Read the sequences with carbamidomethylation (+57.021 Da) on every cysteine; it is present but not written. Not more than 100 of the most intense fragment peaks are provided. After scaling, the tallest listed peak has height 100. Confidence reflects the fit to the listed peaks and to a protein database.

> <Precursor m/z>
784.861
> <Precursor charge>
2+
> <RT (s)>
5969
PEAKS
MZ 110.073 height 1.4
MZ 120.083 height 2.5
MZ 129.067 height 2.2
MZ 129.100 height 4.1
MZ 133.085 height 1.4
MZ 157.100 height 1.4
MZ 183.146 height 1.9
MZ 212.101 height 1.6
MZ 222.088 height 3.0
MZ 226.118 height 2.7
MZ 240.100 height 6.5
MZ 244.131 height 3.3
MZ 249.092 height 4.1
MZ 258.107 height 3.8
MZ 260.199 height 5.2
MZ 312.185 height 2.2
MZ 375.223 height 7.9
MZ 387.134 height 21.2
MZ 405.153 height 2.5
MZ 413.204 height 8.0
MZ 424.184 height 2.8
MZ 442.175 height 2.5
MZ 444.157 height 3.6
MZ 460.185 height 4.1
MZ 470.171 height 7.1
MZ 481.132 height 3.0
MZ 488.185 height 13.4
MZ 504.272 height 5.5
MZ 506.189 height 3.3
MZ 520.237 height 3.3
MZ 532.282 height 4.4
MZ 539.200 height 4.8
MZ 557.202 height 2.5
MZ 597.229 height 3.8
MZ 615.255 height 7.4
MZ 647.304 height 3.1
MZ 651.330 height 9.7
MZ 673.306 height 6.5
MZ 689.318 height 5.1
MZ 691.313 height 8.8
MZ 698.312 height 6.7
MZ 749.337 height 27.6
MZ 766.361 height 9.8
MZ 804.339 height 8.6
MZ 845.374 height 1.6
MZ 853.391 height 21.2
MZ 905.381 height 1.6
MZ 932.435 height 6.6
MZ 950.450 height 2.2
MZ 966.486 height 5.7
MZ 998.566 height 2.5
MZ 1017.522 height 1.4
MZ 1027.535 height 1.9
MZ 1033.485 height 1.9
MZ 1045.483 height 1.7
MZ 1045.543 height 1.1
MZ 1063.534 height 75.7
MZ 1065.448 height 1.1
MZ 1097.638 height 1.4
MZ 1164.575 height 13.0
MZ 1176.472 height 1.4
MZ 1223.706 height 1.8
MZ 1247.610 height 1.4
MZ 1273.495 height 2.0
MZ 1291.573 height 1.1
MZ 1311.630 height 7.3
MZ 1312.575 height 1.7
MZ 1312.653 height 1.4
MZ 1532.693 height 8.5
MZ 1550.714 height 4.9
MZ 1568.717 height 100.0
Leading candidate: EQM[Oxidation]TPLSDFEDKL [99%]
Elemental formula: C67H105N15O26S; Precursor neutral mass: 1567.707 Da; Order not shown by the fragments: E1-Q2, K12-L13
Peak annotations:
260.199  y2 +KL
375.223  y3 +D
504.272  y4 +E
651.330  y5 +F
766.361  y6 +D
853.391  y7 +S
966.486  y8 +L
1063.534  y9 +P
1164.575  y10 +T
1311.630  y11 +M[Oxidation]
258.107  b2 +EQ
506.189  b4 +M[Oxidation]T
1065.448  b9
749.337  y6-NH3
1247.610  y11-CH4SO
647.304  y11-H2O(2+)
240.100  b2-H2O
387.134  b3-H2O
488.185  b4-H2O
698.312  b6-H2O
1176.472  b10-H2O
1568.717  precursor
244.131  internal DK
249.092  internal M[Oxidation]T
413.204  internal PLSD
520.237  internal FEDK
689.318  internal PLSDFE
120.083  immonium F

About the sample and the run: Sample details: organism: Hordeum vulgare; strain: Golden Promise; material: embryo; extract: phosphopeptide enrichment (HAMMOC, titania). Proteins were digested with trypsin. MS used: TripleTOF 5600.